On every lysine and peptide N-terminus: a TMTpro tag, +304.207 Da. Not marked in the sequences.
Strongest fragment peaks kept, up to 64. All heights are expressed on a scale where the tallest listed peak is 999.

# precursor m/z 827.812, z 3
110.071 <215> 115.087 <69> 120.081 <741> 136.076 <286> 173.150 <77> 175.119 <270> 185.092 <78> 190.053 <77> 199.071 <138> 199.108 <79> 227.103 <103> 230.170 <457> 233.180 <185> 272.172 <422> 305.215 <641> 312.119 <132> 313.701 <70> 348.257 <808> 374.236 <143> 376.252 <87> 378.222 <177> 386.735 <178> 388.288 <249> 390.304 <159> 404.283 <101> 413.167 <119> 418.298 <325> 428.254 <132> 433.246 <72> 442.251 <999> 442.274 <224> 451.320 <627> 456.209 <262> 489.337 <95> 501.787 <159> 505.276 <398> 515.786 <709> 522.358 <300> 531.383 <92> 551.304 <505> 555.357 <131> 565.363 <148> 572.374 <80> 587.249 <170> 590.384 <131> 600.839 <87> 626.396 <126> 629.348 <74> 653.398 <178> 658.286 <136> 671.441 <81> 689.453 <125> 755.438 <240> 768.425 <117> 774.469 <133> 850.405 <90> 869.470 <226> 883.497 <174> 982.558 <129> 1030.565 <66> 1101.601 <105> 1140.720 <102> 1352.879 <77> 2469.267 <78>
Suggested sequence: C(triox)MALSTAVLVGEAKK
Confidence: 40%
Neutral mass: 2480.414 Da
Labelled peaks:
- 305.215: intact tag
- 451.320: y1
- 456.209: b1
- 587.249: b2
- 658.286: b3
- 1140.720: y5
- 1352.879: y7

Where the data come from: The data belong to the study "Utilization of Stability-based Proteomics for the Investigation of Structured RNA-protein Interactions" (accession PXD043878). Taxonomy: Homo sapiens. Sample details: strain: LNCaP; material: nuclear lysate. Protease: trypsin. Precursors were fragmented using HCD; instrument: Orbitrap Exploris 480.